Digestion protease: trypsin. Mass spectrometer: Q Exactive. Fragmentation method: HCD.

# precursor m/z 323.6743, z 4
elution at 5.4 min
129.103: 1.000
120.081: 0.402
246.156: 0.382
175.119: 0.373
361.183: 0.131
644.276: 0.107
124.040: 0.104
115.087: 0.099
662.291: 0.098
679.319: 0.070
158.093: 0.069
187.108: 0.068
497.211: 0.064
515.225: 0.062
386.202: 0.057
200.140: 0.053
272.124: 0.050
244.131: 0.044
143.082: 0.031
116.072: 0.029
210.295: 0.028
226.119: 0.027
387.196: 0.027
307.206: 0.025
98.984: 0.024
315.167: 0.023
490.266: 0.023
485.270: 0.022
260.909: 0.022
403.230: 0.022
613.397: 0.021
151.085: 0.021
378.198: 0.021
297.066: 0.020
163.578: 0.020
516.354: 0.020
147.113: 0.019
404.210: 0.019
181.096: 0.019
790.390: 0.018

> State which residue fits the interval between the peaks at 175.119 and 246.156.
Observed 71.037, residue mass 71.037, matched to alanine (A).

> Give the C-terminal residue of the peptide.
Arginine, symbol R.

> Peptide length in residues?
12 amino acid residues.

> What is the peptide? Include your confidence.
AAKDVKFGNDAR
Estimated confidence: 99%

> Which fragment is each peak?
175.119: y1
246.156: y2
361.183: y3
181.096: y3++
679.319: y6
404.210: y7++
143.082: b2
386.202: b4
485.270: b5
158.093: y1-NH3
515.225: y5-NH3
662.291: y6-NH3
790.390: y7-NH3
115.087: a2
200.140: internal AK
244.131: internal KD
315.167: internal AKD
490.266: internal DVKF
120.081: immonium F

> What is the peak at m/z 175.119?
m/z 175.119 = y1; the last residue (R), charge 1+.

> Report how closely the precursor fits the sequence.
Error in ppm: 0.0 (calculated m/z 323.6743).

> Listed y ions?
y1, y2, y3, y6 and y7.